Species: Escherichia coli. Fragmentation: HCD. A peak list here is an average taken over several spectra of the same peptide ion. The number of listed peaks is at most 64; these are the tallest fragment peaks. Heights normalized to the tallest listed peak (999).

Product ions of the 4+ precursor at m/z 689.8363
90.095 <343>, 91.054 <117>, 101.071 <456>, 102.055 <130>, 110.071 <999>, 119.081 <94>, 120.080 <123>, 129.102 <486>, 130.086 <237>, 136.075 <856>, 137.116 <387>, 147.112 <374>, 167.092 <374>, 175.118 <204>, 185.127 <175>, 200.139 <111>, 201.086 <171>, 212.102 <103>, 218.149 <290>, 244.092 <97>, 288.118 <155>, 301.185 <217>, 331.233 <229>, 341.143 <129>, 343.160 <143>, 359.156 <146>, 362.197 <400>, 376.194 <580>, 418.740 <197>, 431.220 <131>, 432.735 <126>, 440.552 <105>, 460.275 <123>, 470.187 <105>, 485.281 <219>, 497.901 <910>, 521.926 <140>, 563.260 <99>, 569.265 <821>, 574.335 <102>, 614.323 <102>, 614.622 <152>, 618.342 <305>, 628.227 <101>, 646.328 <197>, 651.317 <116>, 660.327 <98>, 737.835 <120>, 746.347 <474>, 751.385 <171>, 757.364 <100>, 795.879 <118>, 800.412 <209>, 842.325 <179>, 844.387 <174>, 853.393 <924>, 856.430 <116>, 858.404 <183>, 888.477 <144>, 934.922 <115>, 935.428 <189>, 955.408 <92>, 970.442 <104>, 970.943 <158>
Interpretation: RKAEEHISSSH(cam)GDVDYAQASAELAK
Confidence: more likely than not
Not ruled out: RKAEEHISSSHGD(cam)VDYAQASAELAK, less likely
Same sequence; the site is what is uncertain.
Protein: ATP synthase epsilon chain (atpC, P0A6E6)
Peak assignments for the first candidate:
90.095 <343> = unassigned, 91.054 <117> = unassigned, 101.071 <456> = Q immonium, 102.055 <130> = E immonium, 110.071 <999> = H immonium, 119.081 <94> = unassigned, 120.080 <123> = unassigned, 129.102 <486> = y1-H2O, 130.086 <237> = y1-NH3, 136.075 <856> = Y immonium, 137.116 <387> = unassigned, 147.112 <374> = y1, 167.092 <374> = unassigned, 175.118 <204> = unassigned, 185.127 <175> = int(LA), 200.139 <111> = y2-H2O, 201.086 <171> = int(AE), 212.102 <103> = unassigned, 218.149 <290> = y2, 244.092 <97> = unassigned, 288.118 <155> = int(SAE), 301.185 <217> = unassigned, 331.233 <229> = y3, 341.143 <129> = unassigned, 343.160 <143> = unassigned, 359.156 <146> = int(ASAE), 362.197 <400> = unassigned, 376.194 <580> = b6++, 418.740 <197> = unassigned, 431.220 <131> = unassigned, 432.735 <126> = b7++, 440.552 <105> = b11+++, 460.275 <123> = y4, 470.187 <105> = unassigned, 485.281 <219> = b4, 497.901 <910> = b13+++, 521.926 <140> = unassigned, 563.260 <99> = unassigned, 569.265 <821> = b15+++, 574.335 <102> = unassigned, 614.323 <102> = b5, 614.622 <152> = unassigned, 618.342 <305> = y6, 628.227 <101> = unassigned, 646.328 <197> = unassigned, 651.317 <116> = b11-H2O++, 660.327 <98> = b11++, 737.835 <120> = b13-NH3++, 746.347 <474> = b13++, 751.385 <171> = b6, 757.364 <100> = unassigned, 795.879 <118> = b14++, 800.412 <209> = y8-NH3, 842.325 <179> = unassigned, 844.387 <174> = b15-H2O++, 853.393 <924> = b15++, 856.430 <116> = unassigned, 858.404 <183> = unassigned, 888.477 <144> = y9, 934.922 <115> = b16++, 935.428 <189> = b16++ iso1, 955.408 <92> = unassigned, 970.442 <104> = b17++, 970.943 <158> = b17++ iso1